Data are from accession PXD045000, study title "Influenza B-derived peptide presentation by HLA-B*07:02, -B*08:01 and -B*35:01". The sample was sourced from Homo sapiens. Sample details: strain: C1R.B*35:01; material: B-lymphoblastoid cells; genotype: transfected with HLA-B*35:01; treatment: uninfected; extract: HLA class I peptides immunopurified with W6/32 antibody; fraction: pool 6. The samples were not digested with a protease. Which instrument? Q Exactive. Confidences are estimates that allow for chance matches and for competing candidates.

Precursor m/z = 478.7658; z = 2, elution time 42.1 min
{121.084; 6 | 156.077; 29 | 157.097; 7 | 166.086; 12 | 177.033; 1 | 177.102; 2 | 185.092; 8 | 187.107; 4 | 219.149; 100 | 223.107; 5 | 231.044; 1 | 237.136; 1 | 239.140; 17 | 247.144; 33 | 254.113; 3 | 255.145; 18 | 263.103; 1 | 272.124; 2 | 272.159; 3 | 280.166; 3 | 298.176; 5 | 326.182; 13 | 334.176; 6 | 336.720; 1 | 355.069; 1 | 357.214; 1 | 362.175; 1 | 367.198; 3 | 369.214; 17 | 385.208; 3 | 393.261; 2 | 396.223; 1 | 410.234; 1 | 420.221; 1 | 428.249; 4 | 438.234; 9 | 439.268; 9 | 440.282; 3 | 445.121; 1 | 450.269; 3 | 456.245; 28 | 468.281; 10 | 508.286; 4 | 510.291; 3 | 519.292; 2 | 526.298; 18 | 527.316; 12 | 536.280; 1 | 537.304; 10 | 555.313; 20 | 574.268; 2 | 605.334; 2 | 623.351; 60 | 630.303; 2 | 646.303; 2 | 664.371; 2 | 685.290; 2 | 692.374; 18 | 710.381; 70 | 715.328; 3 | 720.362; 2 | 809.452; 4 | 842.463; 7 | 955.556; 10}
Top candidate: FVSPSLAVH
Match probability: 99%
Modified residues: none
Calculated mass: 955.5127 Da
Bond coverage: 8 of 8
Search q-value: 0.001
Source protein: Transcriptional repressor p66-alpha (GATAD2A, Q86YP4)
Location: 596-604
Order not shown by the fragments: none
Fragment assignments: y1 156.077 | internal SP-CO 157.097 | internal SP 185.092 | internal VS 187.107 | a2 219.149 | y2-H2O 237.136 | b2 247.144 | internal SPS-H2O 254.113 | y2 255.145 | internal SPS 272.124 | internal SLA 272.159 | internal PSL-H2O 280.166 | internal PSL 298.176 | y3 326.182 | b3 334.176 | internal PSLA 369.214 | internal SPSL 385.208 | y8-H2O²⁺ 396.223 | y4 439.268 | internal PSLAV 468.281 | y5-H2O 508.286 | y5 526.298 | y6-H2O 605.334 | y6 623.351 | y7-H2O 692.374 | y7 710.381 | y8 809.452